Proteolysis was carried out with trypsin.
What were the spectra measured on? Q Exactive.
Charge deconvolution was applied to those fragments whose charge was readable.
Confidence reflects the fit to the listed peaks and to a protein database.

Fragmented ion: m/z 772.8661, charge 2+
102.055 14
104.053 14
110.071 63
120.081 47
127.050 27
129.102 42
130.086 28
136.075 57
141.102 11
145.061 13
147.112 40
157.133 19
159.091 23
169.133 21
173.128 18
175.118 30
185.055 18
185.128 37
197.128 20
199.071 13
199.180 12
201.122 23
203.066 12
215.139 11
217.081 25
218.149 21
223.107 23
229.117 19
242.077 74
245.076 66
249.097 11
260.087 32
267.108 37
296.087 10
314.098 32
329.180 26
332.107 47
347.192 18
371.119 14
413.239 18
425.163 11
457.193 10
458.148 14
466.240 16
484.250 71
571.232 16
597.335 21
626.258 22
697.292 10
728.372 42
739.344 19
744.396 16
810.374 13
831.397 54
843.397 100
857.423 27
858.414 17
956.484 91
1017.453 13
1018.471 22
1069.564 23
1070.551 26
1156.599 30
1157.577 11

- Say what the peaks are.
  147.112 y1 +K, 218.149 y2 +A, 347.192 y3 +E, 484.250 y4 +H, 597.335 y5 +L, 728.372 y6 +M, 843.397 y7 +D, 956.484 y8 +L, 1069.564 y9 +L, 1156.599 y10 +S, 145.061 b2 +GS, 260.087 b3 +D, 129.102 y1-18, 130.086 y1-17, 201.122 y2-17, 329.180 y3-18, 466.240 y4-18, 127.050 b2-18, 242.077 b3-18, 371.119 b4-18, 458.148 b5-18, 571.232 b6-18, 185.055 internal SD-18, 199.071 internal ES-18, 203.066 internal SD, 217.081 internal ES, 229.117 internal LD, 245.076 internal DE, 249.097 internal HE-18, 267.108 internal HE, 314.098 internal SDE-18, 332.107 internal SDE, 102.055 Imm-E, 104.053 Imm-M, 110.071 Imm-H

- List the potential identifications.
  GSDESLLDMLHEAK (99%)

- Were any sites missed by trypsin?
  No missed cleavages.

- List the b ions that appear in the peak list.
  b2 and b3.

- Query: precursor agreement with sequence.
  Compared with the calculated m/z (772.8667), the error amounts to -0.8 ppm.